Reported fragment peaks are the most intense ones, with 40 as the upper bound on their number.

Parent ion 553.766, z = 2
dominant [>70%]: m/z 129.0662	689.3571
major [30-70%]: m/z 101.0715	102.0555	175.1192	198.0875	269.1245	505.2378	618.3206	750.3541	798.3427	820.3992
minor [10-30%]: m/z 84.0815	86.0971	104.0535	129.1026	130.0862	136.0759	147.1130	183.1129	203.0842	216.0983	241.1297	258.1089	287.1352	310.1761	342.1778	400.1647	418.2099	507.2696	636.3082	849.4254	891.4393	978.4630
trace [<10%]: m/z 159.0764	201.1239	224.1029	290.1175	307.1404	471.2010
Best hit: GASAMALSGGER
Confidence: 99%
Modifications: none | Formula: C43H75N15O17S | Share of listed intensity explained: 69% | Cleavages seen: 8 of 11 | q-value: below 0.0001 | Measured neutral mass: 1105.517 Da
Peaks accounted for: immonium L/I 86.0971 | a2 101.0715 | immonium E 102.0555 | immonium M 104.0535 | b2 129.0662 | int(AS) 159.0764 | y1 175.1192 | int(LS-H2O) 183.1129 | b3-H2O 198.0875 | int(LS) 201.1239 | int(AM) 203.0842 | b3 216.0983 | b4-H2O 269.1245 | b4 287.1352 | int(SAM) 290.1175 | b5-H2O 400.1647 | y4 418.2099 | b6-H2O 471.2010 | y5 505.2378 | y6 618.3206 | y7 689.3571 | y8 820.3992 | y9 891.4393 | y10 978.4630

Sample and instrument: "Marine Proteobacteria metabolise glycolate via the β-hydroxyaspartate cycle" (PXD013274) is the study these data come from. Species of origin: Paracoccus denitrificans PD1222. Mid-exponential cells in minimal medium with succinate or glycolate; SDS lysis with heat and sonication, TCEP reduction, iodoacetamide alkylation, SP3 cleanup, trypsin digestion, C18 desalting; LC-MS/MS on Q Exactive. Experimental condition: strain: PD1222; material: cells; time: mid-exponential phase; extract: SDS lysate, tryptic peptides (SP3). Digest: trypsin. Instrument | Q Exactive.